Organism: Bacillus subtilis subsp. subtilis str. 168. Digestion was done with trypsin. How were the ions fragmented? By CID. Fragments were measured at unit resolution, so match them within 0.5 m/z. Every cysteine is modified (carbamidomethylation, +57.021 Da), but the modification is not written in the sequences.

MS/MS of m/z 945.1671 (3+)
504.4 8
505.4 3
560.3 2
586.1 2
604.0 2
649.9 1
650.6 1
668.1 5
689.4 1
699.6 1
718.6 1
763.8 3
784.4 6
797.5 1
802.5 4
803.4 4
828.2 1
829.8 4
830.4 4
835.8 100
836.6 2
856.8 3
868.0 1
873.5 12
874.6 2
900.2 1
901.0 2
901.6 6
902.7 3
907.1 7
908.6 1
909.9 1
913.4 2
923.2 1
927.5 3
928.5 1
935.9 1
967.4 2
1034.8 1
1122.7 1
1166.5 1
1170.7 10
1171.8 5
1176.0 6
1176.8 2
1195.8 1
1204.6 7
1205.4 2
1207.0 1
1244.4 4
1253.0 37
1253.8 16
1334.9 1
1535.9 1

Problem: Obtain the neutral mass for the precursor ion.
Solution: 2832.479 Da, which is the difference m/z − 1.00728 multiplied by 3.

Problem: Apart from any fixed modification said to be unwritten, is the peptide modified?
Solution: No modification to report.

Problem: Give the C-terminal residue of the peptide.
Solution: Arginine, i.e. R.

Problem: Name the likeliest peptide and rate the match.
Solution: DTLPGPWNQIGEKVKPGDVLEGTVQR
Reliability: 99%
Also possible: none

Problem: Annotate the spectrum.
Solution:
763.8,y14++
802.5,y7
835.8,y23+++
856.8,y16++
873.5,y24+++
901.6,y8
902.7,y8 isotope
907.1,y25+++
913.4,y17++
1170.7,y11
1171.8,y11 isotope
1176.0,y21++
1204.6,y22++
1253.0,y23++
1535.9,b14

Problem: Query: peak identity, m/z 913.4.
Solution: You are looking at y17++ at m/z 913.4, which corresponds to the last 17 residues (IGEKVKPGDVLEGTVQR), charge 2+.